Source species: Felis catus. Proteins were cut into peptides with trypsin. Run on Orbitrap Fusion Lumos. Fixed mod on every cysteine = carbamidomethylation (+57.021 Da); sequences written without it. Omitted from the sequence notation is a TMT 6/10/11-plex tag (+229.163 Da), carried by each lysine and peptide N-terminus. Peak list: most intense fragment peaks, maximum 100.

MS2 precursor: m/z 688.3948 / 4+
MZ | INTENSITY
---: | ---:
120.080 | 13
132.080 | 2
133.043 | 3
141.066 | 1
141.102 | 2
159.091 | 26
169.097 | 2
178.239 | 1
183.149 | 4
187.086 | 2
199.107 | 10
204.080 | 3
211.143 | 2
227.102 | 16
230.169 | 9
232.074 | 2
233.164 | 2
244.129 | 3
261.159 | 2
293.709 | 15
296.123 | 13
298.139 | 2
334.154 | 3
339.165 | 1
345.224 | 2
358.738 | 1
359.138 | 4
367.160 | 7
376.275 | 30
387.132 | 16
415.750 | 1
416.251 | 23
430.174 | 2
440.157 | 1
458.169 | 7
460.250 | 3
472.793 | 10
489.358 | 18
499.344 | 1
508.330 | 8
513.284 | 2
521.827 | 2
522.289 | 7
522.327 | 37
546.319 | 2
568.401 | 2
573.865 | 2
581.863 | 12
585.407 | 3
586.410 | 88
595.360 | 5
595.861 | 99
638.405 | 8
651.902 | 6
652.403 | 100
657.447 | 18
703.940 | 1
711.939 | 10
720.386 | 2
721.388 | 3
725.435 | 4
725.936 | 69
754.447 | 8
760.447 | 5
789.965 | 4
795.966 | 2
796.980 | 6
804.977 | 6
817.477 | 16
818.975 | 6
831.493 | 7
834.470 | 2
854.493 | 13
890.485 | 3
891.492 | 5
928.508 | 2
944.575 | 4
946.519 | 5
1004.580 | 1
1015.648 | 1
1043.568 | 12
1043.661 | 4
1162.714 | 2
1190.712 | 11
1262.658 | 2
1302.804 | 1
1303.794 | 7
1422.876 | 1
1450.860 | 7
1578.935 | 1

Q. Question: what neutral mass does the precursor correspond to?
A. By the relation M = (m/z − 1.00728) × 4, M is 2749.550 Da.

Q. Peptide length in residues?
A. 17 residues long.

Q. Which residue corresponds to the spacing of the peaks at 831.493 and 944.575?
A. Spacing 113.082 -> leucine or isoleucine (L/I), residue mass 113.084.

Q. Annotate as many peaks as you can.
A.
mz,ion
376.275,y1 +K
489.358,y2 +L
586.410,y3 +P
293.709,y3(2+)
657.447,y4 +A
817.477,y5 +C
946.519,y6 +E
1043.568,y7 +P
522.289,y7(2+)
358.738,b2(2+) +KE
831.493,b3 +D
416.251,b3(2+)
944.575,b4 +L
472.793,b4(2+)
522.327,b5(2+) +V
1190.712,b6 +F
595.861,b6(2+)
1303.794,b7 +I
652.403,b7(2+)
1450.860,b8 +F
725.936,b8(2+)
818.975,b9(2+) +W
854.493,b10(2+) +A
568.401,y3-18
928.508,y6-18
513.284,y7-18(2+)
1162.714,a6
1422.876,a8
141.102,int(AP-28)
169.097,int(AP)
183.149,int(PL-28)
199.107,int(PE-28)
204.080,int(CA-28)
211.143,int(PL)
227.102,int(PE)
232.074,int(CA)
233.164,int(FI-28)
261.159,int(FI)
298.139,int(APE)
334.154,int(FW)
387.132,int(PEC)
458.169,int(APEC)
120.080,imm. F
133.043,imm. C(cam)
159.091,imm. W
230.169,tag ion

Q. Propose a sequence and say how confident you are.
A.
1) KEDLVFIFWAPECAPLK (0.99)

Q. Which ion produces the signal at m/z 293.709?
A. The peak at m/z 293.709 is assigned to y3(2+), which represents the last 3 residues (PLK), charge 2+.

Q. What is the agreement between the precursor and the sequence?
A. m/z (calc) = 688.3944; error = +0.6 ppm.